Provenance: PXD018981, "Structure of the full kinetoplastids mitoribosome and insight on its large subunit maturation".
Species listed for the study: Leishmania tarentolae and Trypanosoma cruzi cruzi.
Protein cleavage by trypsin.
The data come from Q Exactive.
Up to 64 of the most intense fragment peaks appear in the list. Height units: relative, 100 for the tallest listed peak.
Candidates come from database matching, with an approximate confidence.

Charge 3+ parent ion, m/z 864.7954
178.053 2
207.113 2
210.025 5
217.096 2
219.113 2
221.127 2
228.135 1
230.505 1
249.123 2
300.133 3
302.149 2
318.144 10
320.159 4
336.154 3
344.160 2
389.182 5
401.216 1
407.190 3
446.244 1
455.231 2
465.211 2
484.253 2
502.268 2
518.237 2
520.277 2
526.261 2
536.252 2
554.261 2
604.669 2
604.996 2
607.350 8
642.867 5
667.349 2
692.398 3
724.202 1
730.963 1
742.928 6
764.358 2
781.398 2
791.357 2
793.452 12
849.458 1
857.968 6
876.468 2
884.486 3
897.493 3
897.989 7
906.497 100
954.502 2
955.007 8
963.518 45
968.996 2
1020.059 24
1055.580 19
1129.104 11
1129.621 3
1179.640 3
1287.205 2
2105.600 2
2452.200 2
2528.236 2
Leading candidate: FSTFALNPETTVAPHGPPRGLINR [very strong]
Elemental formula: C117H182N34O33 | Bonds covered: 12 of 23
Explained peaks: 607.350 y11++, 642.867 y12++, 692.398 y13++, 742.928 y14++, 793.452 y15++, 857.968 y16++, 906.497 y17++, 963.518 y18++, 1020.059 y19++, 1055.580 y20++, 1129.104 y21++, 1179.640 y22++, 336.154 b3+, 554.261 b5+, 667.349 b6+, 781.398 b7+, 849.458 y16-NH3++, 897.493 y17-H2O++, 897.989 y17-NH3++, 954.502 y18-H2O++, 955.007 y18-NH3++, 217.096 b2-H2O+, 318.144 b3-H2O+, 465.211 b4-H2O+, 536.252 b5-H2O+, 764.358 b7-NH3+, 207.113 a2+, 219.113 internal FA, 221.127 internal TF-CO, 228.135 internal LN, 249.123 internal TF, 302.149 internal TFA-H2O, 320.159 internal TFA, 407.190 internal STFA